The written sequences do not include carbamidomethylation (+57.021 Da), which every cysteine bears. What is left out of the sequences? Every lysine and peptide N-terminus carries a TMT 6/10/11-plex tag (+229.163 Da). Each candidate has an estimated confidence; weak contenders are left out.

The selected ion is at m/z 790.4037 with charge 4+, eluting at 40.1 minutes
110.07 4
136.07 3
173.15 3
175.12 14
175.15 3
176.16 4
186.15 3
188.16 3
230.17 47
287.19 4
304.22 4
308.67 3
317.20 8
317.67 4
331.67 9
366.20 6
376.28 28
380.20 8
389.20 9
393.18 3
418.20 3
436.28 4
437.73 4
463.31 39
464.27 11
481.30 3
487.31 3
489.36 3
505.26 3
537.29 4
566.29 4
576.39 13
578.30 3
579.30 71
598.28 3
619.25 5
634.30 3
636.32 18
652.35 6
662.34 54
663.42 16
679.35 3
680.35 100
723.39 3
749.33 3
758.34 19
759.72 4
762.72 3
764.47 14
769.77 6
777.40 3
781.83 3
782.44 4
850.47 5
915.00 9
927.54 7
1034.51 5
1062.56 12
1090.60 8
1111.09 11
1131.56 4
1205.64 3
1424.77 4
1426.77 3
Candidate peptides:
* SFDTPPPPM(ox)DEKHN(deam)YYTSISK (medium, 75%)
* SFDTPPP(ox)PMDEKHN(deam)YYTSISK (very low, 10%)
* SFDTPPPP(ox)MDEKHN(deam)YYTSISK (very low, 10%)
Localization is not certain.
Protein match: Phosphoglycerate mutase 2 (Pgam2, O70250)
Position in protein: 118-138
Species: Mus musculus
Precursor neutral mass: 3157.586 Da
Peaks accounted for under the best match: 110.07: immonium H | 136.07: immonium Y | 230.17: whole tag | 317.20: b1 | 376.28: y1 | 389.20: int(TSIS) | 436.28: a2 | 463.31: y2 | 464.27: b2 | 487.31: int(EK) | 537.29: y7-NH3(2+) | 576.39: y3 | 579.30: b3 | 652.35: a4 | 662.34: b4-H2O | 663.42: y4 | 680.35: b4 | 764.47: y5 | 777.40: b5 | 850.47: y10(2+) | 915.00: y11(2+) | 927.54: y6 | 1090.60: y7 | 1205.64: y8

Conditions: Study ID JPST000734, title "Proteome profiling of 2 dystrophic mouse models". The sample was taken from Mus musculus. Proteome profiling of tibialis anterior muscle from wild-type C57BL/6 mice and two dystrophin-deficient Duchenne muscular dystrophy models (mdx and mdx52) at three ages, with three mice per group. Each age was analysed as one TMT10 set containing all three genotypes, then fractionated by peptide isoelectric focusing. The peptides come from proteins digested with trypsin. The measurements used Q Exactive as the mass spectrometer and HCD for fragmentation.